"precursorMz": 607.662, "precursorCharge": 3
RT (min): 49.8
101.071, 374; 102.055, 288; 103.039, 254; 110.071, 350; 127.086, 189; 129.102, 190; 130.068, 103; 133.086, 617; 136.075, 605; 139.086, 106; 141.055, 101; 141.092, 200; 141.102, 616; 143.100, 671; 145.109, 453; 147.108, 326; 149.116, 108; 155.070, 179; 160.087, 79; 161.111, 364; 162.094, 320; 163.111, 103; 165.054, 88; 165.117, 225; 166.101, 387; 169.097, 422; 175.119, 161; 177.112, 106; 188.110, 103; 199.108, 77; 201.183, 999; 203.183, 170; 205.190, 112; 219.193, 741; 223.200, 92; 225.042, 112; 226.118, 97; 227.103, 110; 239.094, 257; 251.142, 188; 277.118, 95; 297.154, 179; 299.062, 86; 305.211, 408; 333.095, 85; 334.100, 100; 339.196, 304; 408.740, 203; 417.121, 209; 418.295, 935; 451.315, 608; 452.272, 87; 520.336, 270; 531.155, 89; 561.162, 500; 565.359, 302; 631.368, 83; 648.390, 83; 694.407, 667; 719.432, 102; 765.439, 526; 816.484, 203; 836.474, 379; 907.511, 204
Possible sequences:
1. [iTRAQ8plex]-IFEAAAPAQS[Phospho]K[iTRAQ8plex] [99%]
From protein: LD28380p (anon-WO0140519.52, Q8SWW4)
Position in protein: 934-944
Residues whose order the peaks leave open: P7-S10
Identified fragments:
418.295 → b1
694.407 → b3
451.315 → y1
765.439 → b4
305.211 → cleaved tag
836.474 → b5
101.071 → immonium Q
565.359 → b2
102.055 → immonium E
520.336 → y2-98
907.511 → b6
408.740 → y5-98(2+)
816.484 → y5-98
297.154 → PAQ internal
719.432 → y4-98
648.390 → y3-98

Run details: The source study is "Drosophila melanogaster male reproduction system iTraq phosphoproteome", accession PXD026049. The sample was prepared from Drosophila melanogaster. Male reproductive systems (testis, accessory gland, ejaculatory duct and bulb) dissected; proteins extracted, digested, iTRAQ-labelled, phosphopeptides enriched with TiO2; LC-MS/MS on Q Exactive HF. The sample: material: male reproductive system (testis, accessory gland, ejaculatory duct, ejaculatory bulb); extract: TiO2 phosphopeptide enrichment; mixed conditions: Wolbachia wMel-infected and uninfected males, 3 replicates each. The digesting enzyme was trypsin. Spectra were acquired by HCD fragmentation; the instrument was Q Exactive HF.